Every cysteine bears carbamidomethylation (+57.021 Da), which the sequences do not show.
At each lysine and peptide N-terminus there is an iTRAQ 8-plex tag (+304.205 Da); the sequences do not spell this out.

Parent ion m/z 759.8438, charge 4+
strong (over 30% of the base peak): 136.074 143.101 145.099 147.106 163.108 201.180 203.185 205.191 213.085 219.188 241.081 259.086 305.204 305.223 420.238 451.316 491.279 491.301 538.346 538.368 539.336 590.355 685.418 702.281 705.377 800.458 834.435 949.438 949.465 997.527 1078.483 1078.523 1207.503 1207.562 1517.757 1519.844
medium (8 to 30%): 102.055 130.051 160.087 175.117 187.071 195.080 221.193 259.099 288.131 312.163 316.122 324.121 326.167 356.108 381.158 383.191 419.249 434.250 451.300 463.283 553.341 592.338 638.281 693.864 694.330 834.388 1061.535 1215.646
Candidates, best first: {"WVDEDEEEGAGEPDLGGM[Oxidation]DFSK": 0.99}
Modified residues: oxidation on M18 | Molecular formula: C116[13C]14H194N30[15N]2O49S | Monoisotopic mass: 3035.3804 Da | Error: -11.3 ppm | Precursor neutral mass: 3035.346 Da
Annotation: {"imm. E": 102.055, "internal PDLG": 383.191, "y1": 451.316, "b1": 491.301, "y2": 538.346, "b2": 590.355, "y3": 685.418, "b3": 705.377, "y4": 800.458, "b4": 834.435, "b5": 949.465, "y7-CH4SO": 997.527, "y7": 1061.535, "b6": 1078.483, "b7": 1207.562}

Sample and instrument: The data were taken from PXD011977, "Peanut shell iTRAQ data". Organism: Arachis hypogaea. Sample details: run type: fraction series; material: shell; extract: high-pH reversed-phase peptide fraction; itraq channels: mixed treatment conditions. Protease: trypsin. Source instrument: TripleTOF 5600.